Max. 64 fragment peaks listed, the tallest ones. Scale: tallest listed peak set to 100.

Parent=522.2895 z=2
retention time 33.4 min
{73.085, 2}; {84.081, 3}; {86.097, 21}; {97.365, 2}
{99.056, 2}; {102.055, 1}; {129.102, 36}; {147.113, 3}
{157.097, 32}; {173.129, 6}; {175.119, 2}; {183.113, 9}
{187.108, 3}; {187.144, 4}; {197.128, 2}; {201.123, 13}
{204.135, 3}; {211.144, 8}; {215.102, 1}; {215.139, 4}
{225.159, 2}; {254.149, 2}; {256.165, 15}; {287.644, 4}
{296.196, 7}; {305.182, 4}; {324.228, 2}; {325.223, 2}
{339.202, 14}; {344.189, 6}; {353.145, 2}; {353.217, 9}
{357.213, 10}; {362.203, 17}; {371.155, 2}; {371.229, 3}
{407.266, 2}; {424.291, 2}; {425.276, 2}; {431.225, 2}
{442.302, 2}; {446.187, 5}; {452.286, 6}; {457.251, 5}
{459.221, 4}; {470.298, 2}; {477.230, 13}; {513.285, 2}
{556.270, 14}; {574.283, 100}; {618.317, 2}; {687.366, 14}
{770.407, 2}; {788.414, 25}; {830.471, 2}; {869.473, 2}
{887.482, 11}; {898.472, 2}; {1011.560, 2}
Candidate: GVVTLPN(+0.98)GTGK, 0.99
Theoretical neutral mass: 1042.5659 Da
Error: -1.4 ppm
Measured neutral mass: 1042.564 Da
Residues the ladder does not order: G1-V2
Peaks accounted for:
* 147.113 = y1
* 204.135 = y2
* 305.182 = y3
* 362.203 = y4
* 477.230 = y5
* 574.283 = y6
* 287.644 = y6^2
* 687.366 = y7
* 344.189 = y7^2
* 788.414 = y8
* 887.482 = y9
* 157.097 = b2
* 256.165 = b3
* 357.213 = b4
* 470.298 = b5
* 187.108 = y2-17
* 459.221 = y5-18
* 556.270 = y6-18
* 770.407 = y8-18
* 869.473 = y9-18
* 339.202 = b4-18
* 452.286 = b5-18
* 129.102 = a2
* 442.302 = a5
* 513.285 = precursor-18^2
* 173.129 = internal VT-28
* 183.113 = internal VT-18
* 187.144 = internal TL-28
* 197.128 = internal TL-18
* 201.123 = internal VT
* 211.144 = internal LP
* 215.139 = internal TL
* 371.155 = internal PN(+0.98)GT
* 84.081 = imm(K-17)
* 86.097 = imm(L/I)

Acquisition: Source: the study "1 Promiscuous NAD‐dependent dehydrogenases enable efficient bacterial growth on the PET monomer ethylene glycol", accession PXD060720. Derived from Paracoccus denitrificans SD1. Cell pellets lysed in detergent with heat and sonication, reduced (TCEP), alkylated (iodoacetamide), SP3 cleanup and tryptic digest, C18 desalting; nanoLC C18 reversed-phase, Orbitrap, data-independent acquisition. Recorded for this sample: material: cells. Protein digestion was performed with trypsin. Measured on Orbitrap Exploris 480 (HCD).